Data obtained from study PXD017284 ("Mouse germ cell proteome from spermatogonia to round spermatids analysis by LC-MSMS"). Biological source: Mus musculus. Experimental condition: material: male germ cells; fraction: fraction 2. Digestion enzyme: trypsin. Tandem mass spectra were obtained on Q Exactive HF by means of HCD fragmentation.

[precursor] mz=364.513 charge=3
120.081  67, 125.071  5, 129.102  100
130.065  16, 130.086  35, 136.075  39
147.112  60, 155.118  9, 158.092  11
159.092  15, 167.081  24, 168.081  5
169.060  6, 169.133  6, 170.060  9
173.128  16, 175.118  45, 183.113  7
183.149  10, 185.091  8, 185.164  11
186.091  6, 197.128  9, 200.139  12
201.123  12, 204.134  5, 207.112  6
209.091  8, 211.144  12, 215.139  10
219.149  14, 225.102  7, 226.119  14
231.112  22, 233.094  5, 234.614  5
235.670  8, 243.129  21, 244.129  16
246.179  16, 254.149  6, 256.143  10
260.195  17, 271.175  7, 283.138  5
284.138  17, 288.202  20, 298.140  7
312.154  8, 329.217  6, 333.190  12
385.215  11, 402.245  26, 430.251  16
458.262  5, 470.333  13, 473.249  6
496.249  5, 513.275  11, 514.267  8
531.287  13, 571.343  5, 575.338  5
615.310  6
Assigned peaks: y1 = 175.118; y2 = 288.202; y3 = 402.245; y4 = 531.287; b2 = 244.129; y1-17 = 158.092; y2-17 = 271.175; y3-17 = 385.215; y4-18 = 513.275; b2-18 = 226.119; imm W = 159.092
Proposed sequence: DKWMENLR, almost certain
Modifications: none | Elemental formula: C47H74N14O14S | Bond coverage: 5 of 7 | Order not shown by the fragments: D1-K2, W3-M4